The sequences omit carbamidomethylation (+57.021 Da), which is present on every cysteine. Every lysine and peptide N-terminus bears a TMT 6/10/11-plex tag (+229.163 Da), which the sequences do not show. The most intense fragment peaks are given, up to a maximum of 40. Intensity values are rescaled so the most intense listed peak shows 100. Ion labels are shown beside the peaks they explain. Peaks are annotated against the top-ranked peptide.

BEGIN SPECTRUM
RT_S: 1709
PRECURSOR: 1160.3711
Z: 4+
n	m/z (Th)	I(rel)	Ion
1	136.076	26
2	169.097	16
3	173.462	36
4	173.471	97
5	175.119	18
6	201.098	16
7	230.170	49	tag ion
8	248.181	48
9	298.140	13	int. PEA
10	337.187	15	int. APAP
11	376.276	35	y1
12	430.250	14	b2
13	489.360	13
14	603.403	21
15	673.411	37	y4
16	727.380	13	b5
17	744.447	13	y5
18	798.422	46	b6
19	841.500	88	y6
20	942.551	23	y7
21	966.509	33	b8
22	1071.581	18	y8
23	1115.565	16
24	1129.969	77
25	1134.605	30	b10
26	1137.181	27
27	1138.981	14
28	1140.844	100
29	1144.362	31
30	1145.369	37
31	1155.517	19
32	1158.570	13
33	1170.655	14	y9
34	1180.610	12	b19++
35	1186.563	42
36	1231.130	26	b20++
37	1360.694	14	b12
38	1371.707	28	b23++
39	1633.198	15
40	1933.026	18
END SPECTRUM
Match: AEPEAAPAPAPEPATEEDKTPALPAETAASVVETPAPAEK
Posterior probability: 90%
Mods: only the fixed ones; Backbone bonds with an ion: 16 of 39; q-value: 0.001; Species: Chaetomium thermophilum; Precursor neutral mass: 4637.455 Da; Order not shown by the fragments: A1-E2, P3-A5, P7-A8, P9-A10, P11-E12, P13-K19, P21-L23, P24-V31, P37-E39

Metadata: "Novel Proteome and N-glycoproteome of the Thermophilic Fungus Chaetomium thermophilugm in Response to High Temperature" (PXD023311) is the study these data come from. The biological material was derived from Thermochaetoides thermophila. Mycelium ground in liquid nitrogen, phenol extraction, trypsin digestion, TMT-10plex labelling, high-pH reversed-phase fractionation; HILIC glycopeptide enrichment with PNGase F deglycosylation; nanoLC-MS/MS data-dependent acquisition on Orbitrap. Sample conditions: strain: CGMCC 3.17990; material: mycelium; medium: CCM medium; time: 3 days growth; temperature: 30, 50 and 55 °C mixed in one TMT set; fraction: 2. Digestion enzyme: trypsin. Instrument = Q Exactive Plus; fragmentation = HCD.